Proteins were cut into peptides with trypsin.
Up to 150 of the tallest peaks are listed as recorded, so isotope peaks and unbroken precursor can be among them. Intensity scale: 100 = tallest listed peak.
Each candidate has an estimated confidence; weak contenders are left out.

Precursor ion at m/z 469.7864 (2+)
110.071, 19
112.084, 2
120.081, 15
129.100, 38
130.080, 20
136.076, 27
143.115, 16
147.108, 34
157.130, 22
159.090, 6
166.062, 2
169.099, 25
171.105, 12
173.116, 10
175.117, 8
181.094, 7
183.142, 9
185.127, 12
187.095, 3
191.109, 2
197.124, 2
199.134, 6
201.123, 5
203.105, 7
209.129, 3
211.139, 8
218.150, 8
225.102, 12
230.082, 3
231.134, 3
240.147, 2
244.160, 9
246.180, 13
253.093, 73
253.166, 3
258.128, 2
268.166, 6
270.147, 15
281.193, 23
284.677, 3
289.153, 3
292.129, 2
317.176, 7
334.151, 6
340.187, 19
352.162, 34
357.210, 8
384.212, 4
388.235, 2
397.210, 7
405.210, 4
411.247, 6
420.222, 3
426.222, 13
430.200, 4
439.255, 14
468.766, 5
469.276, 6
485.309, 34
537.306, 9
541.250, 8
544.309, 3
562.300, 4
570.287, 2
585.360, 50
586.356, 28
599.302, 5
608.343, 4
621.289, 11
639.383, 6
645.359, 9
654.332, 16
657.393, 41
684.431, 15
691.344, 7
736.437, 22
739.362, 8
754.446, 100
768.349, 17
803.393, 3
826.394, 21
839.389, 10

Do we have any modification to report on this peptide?
No, there is none to report.

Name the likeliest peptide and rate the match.
LAPATPAVAK, almost certain, 98%

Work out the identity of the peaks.
185.127: b2+ | 201.123: y2-NH3+ | 218.150: y2+ | 268.166: PAV internal | 270.147: PAT internal | 284.677: y6-H2O++ | 485.309: y5+ | 537.306: PATPAV internal | 586.356: y6+ | 639.383: y7-H2O+ | 657.393: y7+ | 736.437: y8-H2O+ | 754.446: y8+